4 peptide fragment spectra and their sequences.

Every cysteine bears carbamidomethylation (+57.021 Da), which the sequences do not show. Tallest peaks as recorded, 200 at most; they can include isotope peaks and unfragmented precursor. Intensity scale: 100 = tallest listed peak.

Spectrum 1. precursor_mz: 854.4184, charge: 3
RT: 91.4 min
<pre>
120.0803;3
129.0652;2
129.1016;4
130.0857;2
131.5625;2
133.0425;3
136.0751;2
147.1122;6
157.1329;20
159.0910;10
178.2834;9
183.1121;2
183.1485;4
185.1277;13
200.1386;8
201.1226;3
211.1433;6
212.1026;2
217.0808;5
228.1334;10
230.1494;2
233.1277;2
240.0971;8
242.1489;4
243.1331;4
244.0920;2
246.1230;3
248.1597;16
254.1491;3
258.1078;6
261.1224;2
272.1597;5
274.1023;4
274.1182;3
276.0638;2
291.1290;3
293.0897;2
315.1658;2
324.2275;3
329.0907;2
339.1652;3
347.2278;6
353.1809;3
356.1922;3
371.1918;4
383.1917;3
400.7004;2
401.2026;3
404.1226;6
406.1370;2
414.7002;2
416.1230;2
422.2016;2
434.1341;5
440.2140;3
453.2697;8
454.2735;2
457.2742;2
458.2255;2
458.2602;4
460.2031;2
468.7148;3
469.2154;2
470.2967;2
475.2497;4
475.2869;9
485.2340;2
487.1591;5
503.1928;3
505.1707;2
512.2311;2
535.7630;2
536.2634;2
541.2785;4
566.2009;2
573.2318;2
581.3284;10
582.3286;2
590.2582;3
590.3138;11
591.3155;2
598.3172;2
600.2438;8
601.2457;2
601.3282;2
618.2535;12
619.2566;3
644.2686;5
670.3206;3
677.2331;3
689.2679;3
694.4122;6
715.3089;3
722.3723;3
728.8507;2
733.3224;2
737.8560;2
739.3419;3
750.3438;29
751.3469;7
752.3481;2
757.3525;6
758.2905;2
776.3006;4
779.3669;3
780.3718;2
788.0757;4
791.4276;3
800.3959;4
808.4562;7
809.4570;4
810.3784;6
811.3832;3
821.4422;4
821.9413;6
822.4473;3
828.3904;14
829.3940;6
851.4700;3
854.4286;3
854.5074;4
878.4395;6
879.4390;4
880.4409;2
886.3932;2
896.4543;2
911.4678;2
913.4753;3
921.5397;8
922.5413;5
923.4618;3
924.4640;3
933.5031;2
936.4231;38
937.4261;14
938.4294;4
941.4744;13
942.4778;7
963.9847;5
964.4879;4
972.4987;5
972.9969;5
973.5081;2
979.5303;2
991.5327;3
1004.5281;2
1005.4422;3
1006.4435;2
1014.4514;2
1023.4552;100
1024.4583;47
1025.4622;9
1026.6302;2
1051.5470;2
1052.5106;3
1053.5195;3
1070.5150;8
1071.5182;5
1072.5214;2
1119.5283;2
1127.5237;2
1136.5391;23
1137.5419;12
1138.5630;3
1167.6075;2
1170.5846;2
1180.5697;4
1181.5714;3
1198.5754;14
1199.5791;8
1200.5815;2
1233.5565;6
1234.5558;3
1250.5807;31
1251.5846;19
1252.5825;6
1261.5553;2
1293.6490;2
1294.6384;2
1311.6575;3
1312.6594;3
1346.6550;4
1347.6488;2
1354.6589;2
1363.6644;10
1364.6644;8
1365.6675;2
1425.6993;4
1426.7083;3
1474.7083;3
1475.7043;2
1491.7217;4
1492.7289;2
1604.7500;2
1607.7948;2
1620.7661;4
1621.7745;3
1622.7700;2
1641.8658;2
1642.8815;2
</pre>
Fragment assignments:
1023.4552 → y8
1024.4583 → y8 isotope
936.4231 → y7
1250.5807 → y10
750.3438 → y6
1136.5391 → y9
157.1329 → a2
1251.5846 → y10 isotope
248.1597 → y2
1198.5754 → b11
937.4261 → y7 isotope
828.3904 → b8
941.4744 → b9
185.1277 → b2
618.2535 → b6
1137.5419 → y9 isotope
590.3138 → y5
228.1334 → int LN
1363.6644 → y11
581.3284 → int PLLEQ
159.0910 → W immonium
475.2869 → y4
1025.4622 → y8 2nd isotope
1070.5150 → b10
1199.5791 → b11 isotope
600.2438 → b6-H2O
240.0971 → int EQ-H2O
453.2697 → int PLLE
200.1386 → int LN-CO
1364.6644 → y11 isotope
942.4778 → b9 isotope
751.3469 → y6 isotope
829.3940 → b8 isotope
1233.5565 → y10-NH3
258.1078 → int EQ
347.2278 → y3
211.1433 → int PL
404.1226 → int CDQ
147.1122 → y1
1252.5825 → y10 2nd isotope
694.4122 → int PLLEQL
810.3784 → b8-H2O
963.9847 → y16-NH3++
217.0808 → int SE
972.4987 → y16++
972.9969 → y16++ isotope
1071.5182 → b10 isotope
272.1597 → b3
434.1341 → int SEGC
964.4879 → y16-NH3++ isotope
1620.7661 → y13
1425.6993 → b13
243.1331 → int LE
371.1918 → int LEQ
274.1023 → int SEG
458.2602 → y4-NH3
800.3959 → a8
183.1485 → int PL-CO
129.1016 → y1-H2O
1491.7217 → y12
242.1489 → int QL
1180.5697 → b11-H2O
938.4294 → y7 2nd isotope
246.1230 → int SW-CO
1181.5714 → b11-H2O isotope
274.1182 → int SW
715.3089 → b7
1311.6575 → b12
1426.7083 → b13 isotope
590.2582 → a6
383.1917 → b4-H2O
201.1226 → int LS
1312.6594 → b12 isotope
923.4618 → b9-H2O
356.1922 → int QLN
133.0425 → C(cam) immonium
401.2026 → b4
619.2566 → b6 isotope
1005.4422 → y8-H2O
1234.5558 → y10-NH3 isotope
324.2275 → int PLL
913.4753 → a9
254.1491 → b3-H2O
811.3832 → b8-H2O isotope
440.2140 → b5-H2O
1621.7745 → y13 isotope
1052.5106 → y17++
924.4640 → b9-H2O isotope
353.1809 → int LEQ-H2O
503.1928 → int CDQV
1474.7083 → y12-NH3
468.7148 → y7++
591.3155 → y5 isotope
1475.7043 → y12-NH3 isotope
1294.6384 → b12-NH3
130.0857 → y1-NH3
183.1121 → int LS-H2O
752.3481 → y6 2nd isotope
485.2340 → int EQLN
582.3286 → int PLLEQ isotope
601.2457 → b6-H2O isotope
1607.7948 → b15-H2O
454.2735 → int PLLE isotope
230.1494 → y2-H2O
1622.7700 → y13 2nd isotope
1170.5846 → a11
460.2031 → y7-NH3++
733.3224 → y6-NH3
244.0920 → int DQ
469.2154 → y7++ isotope
315.1658 → int NIS
1492.7289 → y12 isotope
1293.6490 → b12-H2O
1365.6675 → y11 2nd isotope
1200.5815 → b11 2nd isotope
737.8560 → y12-NH3++
512.2311 → y8++
1006.4435 → y8-H2O isotope
1072.5214 → b10 2nd isotope
458.2255 → b5
276.0638 → int CD
457.2742 → y4-H2O
ID: ALSEGCPLLEQLNISWCDQVTK - 0.99

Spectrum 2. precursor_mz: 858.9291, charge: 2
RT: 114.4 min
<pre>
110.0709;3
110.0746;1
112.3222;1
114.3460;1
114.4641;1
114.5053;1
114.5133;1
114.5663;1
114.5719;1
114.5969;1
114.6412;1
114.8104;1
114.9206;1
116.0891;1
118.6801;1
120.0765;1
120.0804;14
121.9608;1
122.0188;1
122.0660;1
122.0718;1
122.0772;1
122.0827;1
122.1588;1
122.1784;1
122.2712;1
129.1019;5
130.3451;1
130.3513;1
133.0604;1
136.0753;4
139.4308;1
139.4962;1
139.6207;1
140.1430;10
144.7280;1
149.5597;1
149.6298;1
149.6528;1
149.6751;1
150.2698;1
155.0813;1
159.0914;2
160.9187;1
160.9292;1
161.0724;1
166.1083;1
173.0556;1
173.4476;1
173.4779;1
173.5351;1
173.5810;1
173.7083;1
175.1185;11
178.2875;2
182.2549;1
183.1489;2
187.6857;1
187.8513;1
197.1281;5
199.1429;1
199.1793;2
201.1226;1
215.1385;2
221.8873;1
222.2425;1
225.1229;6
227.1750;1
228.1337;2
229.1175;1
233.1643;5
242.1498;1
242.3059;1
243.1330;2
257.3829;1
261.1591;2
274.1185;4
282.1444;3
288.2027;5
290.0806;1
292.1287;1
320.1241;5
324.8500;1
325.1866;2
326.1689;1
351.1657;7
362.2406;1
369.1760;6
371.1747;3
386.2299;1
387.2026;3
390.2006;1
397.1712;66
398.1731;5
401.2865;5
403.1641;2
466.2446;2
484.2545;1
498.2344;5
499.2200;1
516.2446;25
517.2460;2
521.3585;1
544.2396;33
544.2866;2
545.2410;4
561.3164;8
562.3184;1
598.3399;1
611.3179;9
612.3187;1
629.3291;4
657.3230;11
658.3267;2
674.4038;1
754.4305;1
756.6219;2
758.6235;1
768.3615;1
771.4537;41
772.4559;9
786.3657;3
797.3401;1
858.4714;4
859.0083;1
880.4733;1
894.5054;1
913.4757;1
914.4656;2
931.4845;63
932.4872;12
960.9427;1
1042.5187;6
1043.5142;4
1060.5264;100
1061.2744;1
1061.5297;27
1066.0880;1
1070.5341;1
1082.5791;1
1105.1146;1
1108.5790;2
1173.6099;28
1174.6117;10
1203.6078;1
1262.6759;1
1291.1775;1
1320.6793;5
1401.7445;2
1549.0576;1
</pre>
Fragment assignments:
1060.5264 → y8
397.1712 → b4
931.4845 → y7
771.4537 → y6
544.2396 → b5
1173.6099 → y9
1061.5297 → y8 isotope
516.2446 → a5
120.0804 → F immonium
932.4872 → y7 isotope
175.1185 → y1
657.3230 → b6
1174.6117 → y9 isotope
772.4559 → y6 isotope
561.3164 → y4
1042.5187 → y8-H2O
369.1760 → a4
225.1229 → b2
401.2865 → y3
1320.6793 → y10
398.1731 → b4 isotope
288.2027 → y2
233.1643 → int FI-CO
320.1241 → int GDF
197.1281 → a2
1043.5142 → y8-H2O isotope
545.2410 → b5 isotope
629.3291 → a6
371.1747 → int CPL
282.1444 → b3
786.3657 → b7
387.2026 → int LCL
243.1330 → int IE
261.1591 → int FI
215.1385 → int IE-CO
914.4656 → y7-NH3
466.2446 → y7++
544.2866 → y4-NH3
658.3267 → b6 isotope
517.2460 → a5 isotope
199.1793 → int LL-CO
403.1641 → int IEC
674.4038 → y5
768.3615 → b7-H2O
290.0806 → int EC
484.2545 → int PLCL
754.4305 → y6-NH3
562.3184 → y4 isotope
227.1750 → int LL
390.2006 → int FIE
173.0556 → int GD
ID: (pyro)-QIGDFIECPLCLLR - 0.99

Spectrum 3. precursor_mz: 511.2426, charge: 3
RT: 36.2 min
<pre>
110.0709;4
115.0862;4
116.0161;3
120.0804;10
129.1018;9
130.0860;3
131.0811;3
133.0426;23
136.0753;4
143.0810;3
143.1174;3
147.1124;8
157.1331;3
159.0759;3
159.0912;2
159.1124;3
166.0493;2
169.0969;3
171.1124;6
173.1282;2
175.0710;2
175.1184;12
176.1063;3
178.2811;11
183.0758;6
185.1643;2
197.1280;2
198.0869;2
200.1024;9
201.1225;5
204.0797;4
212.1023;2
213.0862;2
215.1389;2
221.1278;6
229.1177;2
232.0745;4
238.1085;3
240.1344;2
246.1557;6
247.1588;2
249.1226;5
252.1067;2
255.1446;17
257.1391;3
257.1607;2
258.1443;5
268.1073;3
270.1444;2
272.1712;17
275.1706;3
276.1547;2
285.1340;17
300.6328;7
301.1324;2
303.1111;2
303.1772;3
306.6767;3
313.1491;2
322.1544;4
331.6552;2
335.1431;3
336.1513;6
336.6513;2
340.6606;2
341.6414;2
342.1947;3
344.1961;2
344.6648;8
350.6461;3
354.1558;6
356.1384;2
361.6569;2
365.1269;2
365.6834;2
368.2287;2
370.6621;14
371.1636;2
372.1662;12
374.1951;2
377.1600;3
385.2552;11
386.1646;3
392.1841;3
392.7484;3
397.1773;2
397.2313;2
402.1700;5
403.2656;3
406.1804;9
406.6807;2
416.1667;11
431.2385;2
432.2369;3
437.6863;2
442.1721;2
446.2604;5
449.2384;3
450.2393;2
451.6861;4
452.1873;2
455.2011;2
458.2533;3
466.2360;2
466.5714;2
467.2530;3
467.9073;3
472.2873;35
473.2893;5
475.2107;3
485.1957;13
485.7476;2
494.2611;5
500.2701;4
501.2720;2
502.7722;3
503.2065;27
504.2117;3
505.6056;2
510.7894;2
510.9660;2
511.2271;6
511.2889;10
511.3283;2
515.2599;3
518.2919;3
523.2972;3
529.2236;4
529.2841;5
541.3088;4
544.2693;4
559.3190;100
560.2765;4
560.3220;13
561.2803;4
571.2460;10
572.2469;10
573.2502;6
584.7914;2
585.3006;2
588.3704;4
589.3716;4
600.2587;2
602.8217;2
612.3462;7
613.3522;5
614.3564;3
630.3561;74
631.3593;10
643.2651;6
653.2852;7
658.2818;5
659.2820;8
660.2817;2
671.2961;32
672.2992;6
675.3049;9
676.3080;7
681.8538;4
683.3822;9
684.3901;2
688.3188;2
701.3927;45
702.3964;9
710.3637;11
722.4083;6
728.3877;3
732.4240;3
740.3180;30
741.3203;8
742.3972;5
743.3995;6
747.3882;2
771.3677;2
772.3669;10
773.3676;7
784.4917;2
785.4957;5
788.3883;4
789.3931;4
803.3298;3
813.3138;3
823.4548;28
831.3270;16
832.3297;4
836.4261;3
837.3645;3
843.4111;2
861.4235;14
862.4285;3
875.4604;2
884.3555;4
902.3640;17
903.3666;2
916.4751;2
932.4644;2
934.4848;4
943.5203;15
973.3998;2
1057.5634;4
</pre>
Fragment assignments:
559.3190 → y5
630.3561 → y6
701.3927 → y7
472.2873 → y4
671.2961 → b6
503.2065 → b4
133.0426 → C(cam) immonium
255.1446 → y2-NH3
285.1340 → b2
902.3640 → b8
272.1712 → y2
831.3270 → b7
861.4235 → y8
560.3220 → y5 isotope
485.1957 → b4-H2O
175.1184 → y1
372.1662 → b3
416.1667 → b7++
385.2552 → y3
120.0804 → F immonium
631.3593 → y6 isotope
702.3964 → y7 isotope
683.3822 → y7-H2O
612.3462 → y6-H2O
300.6328 → b5++
653.2852 → b6-H2O
672.2992 → b6 isotope
336.1513 → b6++
354.1558 → b3-H2O
201.1225 → int SL
613.3522 → y6-H2O isotope
473.2893 → y4 isotope
204.0797 → int AC-CO
451.6861 → b8++
832.3297 → b7 isotope
115.0862 → int AA-CO
232.0745 → int AC
110.0709 → H immonium
541.3088 → y5-H2O
884.3555 → b8-H2O
143.0810 → int AA
159.0759 → int AS
504.2117 → b4 isotope
257.1391 → a2
813.3138 → b7-H2O
342.1947 → y7-H2O++
475.2107 → a4
131.0811 → int AS-CO
515.2599 → y10++
862.4285 → y8 isotope
614.3564 → y6-H2O 2nd isotope
306.6767 → y6-H2O++
803.3298 → a7
169.0969 → int PA
903.3666 → b8 isotope
973.3998 → b9
843.4111 → y8-H2O
356.1384 → int HSM
173.1282 → int SL-CO
301.1324 → b5++ isotope
932.4644 → y9
303.1111 → int ACA
684.3901 → y7-H2O isotope
175.0710 → int SS
368.2287 → y3-NH3
252.1067 → b4++
336.6513 → b6++ isotope
600.2587 → b5
452.1873 → b8++ isotope
ID: FHSMPACAASSLPR - 0.99

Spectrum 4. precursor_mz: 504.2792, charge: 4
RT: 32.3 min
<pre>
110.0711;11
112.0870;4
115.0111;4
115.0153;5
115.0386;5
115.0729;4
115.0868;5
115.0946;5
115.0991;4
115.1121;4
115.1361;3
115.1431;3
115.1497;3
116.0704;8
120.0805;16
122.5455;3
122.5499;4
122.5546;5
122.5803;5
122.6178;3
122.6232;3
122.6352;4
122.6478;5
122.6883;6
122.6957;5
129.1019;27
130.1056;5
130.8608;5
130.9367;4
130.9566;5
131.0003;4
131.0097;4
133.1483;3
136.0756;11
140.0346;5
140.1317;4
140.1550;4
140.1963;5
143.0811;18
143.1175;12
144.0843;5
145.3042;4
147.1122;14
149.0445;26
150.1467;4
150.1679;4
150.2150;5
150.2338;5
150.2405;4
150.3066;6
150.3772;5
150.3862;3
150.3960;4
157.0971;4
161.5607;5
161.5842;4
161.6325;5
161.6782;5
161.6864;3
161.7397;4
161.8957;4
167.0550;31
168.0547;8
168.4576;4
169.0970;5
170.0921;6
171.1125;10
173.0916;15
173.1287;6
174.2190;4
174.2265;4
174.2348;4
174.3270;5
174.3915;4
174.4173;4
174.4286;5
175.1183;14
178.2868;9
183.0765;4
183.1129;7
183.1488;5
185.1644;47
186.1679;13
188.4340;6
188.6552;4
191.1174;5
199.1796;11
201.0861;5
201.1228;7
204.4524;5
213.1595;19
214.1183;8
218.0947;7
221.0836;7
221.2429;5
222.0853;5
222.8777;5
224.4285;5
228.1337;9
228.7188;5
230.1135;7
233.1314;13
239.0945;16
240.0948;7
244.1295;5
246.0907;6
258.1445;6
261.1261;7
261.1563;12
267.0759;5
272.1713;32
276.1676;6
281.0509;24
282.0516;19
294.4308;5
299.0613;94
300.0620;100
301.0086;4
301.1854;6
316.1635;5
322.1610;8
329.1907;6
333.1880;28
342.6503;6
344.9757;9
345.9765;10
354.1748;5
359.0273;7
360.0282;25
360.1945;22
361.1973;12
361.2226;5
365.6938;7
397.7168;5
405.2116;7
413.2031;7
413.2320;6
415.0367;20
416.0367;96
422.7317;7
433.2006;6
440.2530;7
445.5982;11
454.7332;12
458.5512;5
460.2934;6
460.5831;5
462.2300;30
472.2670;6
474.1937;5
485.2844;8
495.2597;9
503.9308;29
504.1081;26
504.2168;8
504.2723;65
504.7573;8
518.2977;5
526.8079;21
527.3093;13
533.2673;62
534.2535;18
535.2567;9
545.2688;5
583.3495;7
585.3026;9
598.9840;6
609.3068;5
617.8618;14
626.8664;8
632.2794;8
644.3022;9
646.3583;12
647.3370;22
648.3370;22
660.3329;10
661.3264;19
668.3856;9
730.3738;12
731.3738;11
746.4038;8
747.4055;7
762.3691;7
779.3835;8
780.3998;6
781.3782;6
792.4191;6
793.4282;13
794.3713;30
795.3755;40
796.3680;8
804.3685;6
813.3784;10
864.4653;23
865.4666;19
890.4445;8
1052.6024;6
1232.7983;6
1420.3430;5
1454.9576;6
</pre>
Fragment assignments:
533.2673 → y5
462.2300 → y4
333.1880 → y3
129.1019 → b2++
526.8079 → b10++
661.3264 → y6
175.1183 → y1
617.8618 → b12-H2O++
527.3093 → b10++ isotope
644.3022 → y6-NH3
668.3856 → b13-H2O++
626.8664 → b12++
322.1610 → y6-H2O++
440.2530 → b8-NH3++
583.3495 → b11++
762.3691 → y7
1052.6024 → b10
276.1676 → y2
316.1635 → y3-NH3
518.2977 → b15+++
112.0870 → R-NH3 immonium
ID: KKEPLTQAVGLSTQAEGTR - 0.99

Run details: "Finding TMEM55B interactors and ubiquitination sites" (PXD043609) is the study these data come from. Species sampled: Homo sapiens. The study asks how the lysosomal protein TMEM55B coordinates cellular responses to oxidative stress. GFP-tagged TMEM55B (wild type or the PPXY-motif mutant P66A) was immunoprecipitated from U2OS cells treated with or without sodium arsenite, and the interactors and ubiquitination sites of TMEM55B were identified by mass spectrometry. Recorded for this sample: strain: U2OS; material: cells; genotype: overexpression of TMEM55B-GFP; extract: GFP immunoprecipitation, gel bands. The proteins had been digested by trypsin. Recorded with HCD fragmentation (instrument: Orbitrap Fusion Lumos).